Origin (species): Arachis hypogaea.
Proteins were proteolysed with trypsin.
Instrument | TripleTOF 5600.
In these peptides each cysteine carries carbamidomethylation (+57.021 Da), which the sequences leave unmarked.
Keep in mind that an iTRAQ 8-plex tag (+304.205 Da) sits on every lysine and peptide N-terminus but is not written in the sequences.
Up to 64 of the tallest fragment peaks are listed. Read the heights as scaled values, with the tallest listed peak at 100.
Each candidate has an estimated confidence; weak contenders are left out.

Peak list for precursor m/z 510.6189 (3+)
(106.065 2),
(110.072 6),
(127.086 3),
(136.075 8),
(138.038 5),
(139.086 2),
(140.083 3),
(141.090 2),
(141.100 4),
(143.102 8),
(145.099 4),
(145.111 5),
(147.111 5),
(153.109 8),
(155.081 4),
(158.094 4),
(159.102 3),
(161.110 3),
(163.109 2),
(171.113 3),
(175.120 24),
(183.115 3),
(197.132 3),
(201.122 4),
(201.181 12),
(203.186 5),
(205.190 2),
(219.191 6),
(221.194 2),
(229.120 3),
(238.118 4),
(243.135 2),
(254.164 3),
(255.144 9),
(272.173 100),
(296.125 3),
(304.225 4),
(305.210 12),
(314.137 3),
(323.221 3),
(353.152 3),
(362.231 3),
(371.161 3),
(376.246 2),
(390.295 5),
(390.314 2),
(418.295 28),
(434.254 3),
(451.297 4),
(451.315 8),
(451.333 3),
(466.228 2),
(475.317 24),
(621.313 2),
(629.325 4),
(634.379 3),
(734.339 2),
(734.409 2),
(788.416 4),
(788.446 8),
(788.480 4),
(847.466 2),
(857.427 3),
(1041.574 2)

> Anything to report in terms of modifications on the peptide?
None.

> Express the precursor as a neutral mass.
The neutral mass is 1528.835 Da, from (m/z − 1.00728) × 3.

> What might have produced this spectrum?
#1 IGPTDLEIDPR - confident

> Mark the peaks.
272.17 y(2); 418.30 b(1); 175.12 y(1); 475.32 b(2); 305.21 intact tag; 255.14 y(2)-NH3; 788.45 b(5); 390.30 a(1); 629.33 y(5); 155.08 GP internal; 158.09 y(1)-NH3; 201.12 DL-CO internal; 229.12 DL internal; 127.09 GP-CO internal; 314.14 PTD internal; 857.43 y(7); 296.13 PTD-H2O internal; 243.14 LE internal

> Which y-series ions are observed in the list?
y1, y2, y5 and y7.

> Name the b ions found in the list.
b1, b2 and b5.

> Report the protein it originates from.
Subtilisin-like protease SBT1.4 (Ahy_B09g095895, A0A444XH30), residues 531 to 541; the same sequence is also encoded elsewhere (other genes: 1).

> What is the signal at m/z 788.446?
m/z 788.446 is due to b(5), that is, the first 5 residues (IGPTD), charge 1+.